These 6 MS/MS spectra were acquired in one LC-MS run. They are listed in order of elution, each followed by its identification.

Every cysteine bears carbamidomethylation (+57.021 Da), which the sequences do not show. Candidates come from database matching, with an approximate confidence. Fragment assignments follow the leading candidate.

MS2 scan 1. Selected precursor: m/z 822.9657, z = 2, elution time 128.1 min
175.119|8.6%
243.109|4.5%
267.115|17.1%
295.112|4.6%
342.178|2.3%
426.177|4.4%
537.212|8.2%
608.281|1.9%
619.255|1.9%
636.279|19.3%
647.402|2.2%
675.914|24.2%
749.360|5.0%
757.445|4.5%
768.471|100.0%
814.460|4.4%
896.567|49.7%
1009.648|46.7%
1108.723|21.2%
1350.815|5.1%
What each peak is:
175.12: y1
768.47: y7
896.57: y8
1009.65: y9
1108.72: y10
647.40: y12++
1350.82: y13
675.91: y13++
757.45: y14++
295.11: b2
537.21: b5
636.28: b6
749.36: b7
619.26: b6-NH3
267.12: a2
608.28: a6
814.46: precursor-NH3++
243.11: int(GGQ)
342.18: int(GGQV)
Best match: MYGGQVIKPGNIIVR
P(correct): 99%
Modified residues: none | Bond coverage: 8 of 14

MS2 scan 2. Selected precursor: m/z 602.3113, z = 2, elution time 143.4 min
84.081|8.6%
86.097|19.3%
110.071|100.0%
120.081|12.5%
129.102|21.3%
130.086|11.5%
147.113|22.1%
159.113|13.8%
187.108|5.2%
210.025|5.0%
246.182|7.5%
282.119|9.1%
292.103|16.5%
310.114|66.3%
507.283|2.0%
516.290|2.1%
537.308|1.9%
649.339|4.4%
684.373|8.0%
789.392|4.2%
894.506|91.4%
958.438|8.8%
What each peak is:
147.11: y1
246.18: y2
537.31: y5
684.37: y6
894.51: y8
516.29: y9++
310.11: b3
958.44: b9
129.10: y1-H2O
130.09: y1-NH3
507.28: y9-H2O++
292.10: b3-H2O
282.12: a3
649.34: int(PLFSGF)
84.08: imm(K-NH3)
86.10: imm(L/I)
110.07: imm(H)
120.08: imm(F)
Best match: DGHPLFSGFVK
P(correct): 99%
Modified residues: none | Bond coverage: 6 of 10

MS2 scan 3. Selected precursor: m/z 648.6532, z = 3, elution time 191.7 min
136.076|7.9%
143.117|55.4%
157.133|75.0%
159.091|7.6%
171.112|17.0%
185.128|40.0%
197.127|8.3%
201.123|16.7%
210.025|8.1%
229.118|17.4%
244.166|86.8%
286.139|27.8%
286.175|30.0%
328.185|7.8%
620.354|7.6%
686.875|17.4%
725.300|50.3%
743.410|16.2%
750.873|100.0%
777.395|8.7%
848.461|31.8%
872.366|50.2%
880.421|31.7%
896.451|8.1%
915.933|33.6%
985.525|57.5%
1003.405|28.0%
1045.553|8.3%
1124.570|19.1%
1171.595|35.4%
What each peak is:
620.35: y5
848.46: y7
985.53: y8
1171.60: y9
750.87: y12++
880.42: y15++
915.93: y16++
185.13: b2
157.13: a2
201.12: int(DI-CO)
229.12: int(DI)
159.09: imm(W)
Best match: IAGSDPTMWHDIFLANR
P(correct): 90%
Modified residues: none | Bond coverage: 7 of 16

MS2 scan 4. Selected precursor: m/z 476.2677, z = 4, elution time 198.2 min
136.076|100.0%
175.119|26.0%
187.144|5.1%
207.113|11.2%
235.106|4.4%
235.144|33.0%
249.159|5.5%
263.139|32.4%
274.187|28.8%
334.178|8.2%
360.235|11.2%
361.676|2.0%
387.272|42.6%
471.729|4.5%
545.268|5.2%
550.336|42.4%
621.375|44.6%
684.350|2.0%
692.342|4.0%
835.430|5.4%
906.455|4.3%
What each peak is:
175.12: y1
274.19: y2
387.27: y3
550.34: y4
621.38: y5
263.14: b2
334.18: b3
235.14: a2
207.11: int(YA-CO)
235.11: int(YA)
136.08: imm(Y)
Best match: VYAPVGTHETLLAYLVR
P(correct): 90%
Modified residues: none | Bond coverage: 7 of 16

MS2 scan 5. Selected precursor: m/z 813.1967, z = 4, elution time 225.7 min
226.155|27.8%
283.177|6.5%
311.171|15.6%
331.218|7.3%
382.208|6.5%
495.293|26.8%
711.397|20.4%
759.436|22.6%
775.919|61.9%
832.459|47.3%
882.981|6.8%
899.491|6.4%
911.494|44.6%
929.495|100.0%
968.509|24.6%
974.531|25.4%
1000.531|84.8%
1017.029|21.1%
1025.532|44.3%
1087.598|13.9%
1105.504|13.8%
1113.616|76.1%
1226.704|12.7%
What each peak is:
331.22: y2
711.40: y12++
775.92: y13++
832.46: y14++
882.98: y15++
911.49: y16++
968.51: y17++
1025.53: y18++
899.49: y24+++
974.53: b10
1087.60: b11
1017.03: y18-NH3++
311.17: b4-H2O
226.16: int(PK)
Best match: AGTVPKPPPELLNNGTIEVVAPFVYSLDRR
P(correct): 90%
Modified residues: none | Bond coverage: 11 of 29

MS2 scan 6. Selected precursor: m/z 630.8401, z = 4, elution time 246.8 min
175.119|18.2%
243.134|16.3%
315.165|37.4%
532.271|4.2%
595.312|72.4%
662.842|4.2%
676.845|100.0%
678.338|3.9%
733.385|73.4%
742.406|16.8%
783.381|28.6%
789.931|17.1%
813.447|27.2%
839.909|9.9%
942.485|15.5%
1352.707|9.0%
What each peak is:
175.12: y1
532.27: y4
315.17: y5++
742.41: y6
813.45: y7
942.49: y8
595.31: b11++
676.85: b12++
733.39: b13++
789.93: b14++
243.13: int(LE)
Best match: KLDDLHPADIAYILEALPLEDR
P(correct): 90%
Modified residues: none | Bond coverage: 9 of 21

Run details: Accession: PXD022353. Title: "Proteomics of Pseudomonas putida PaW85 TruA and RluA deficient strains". The sample under study is from Pseudomonas putida KT2440. The sample: strain: PaW85 (KT2440 isogenic); material: whole cells; genotype: truA deletion; medium: M9 glucose + casamino acids; time: mid-log phase. Protease: trypsin. Tandem mass spectra were obtained on LTQ Orbitrap XL.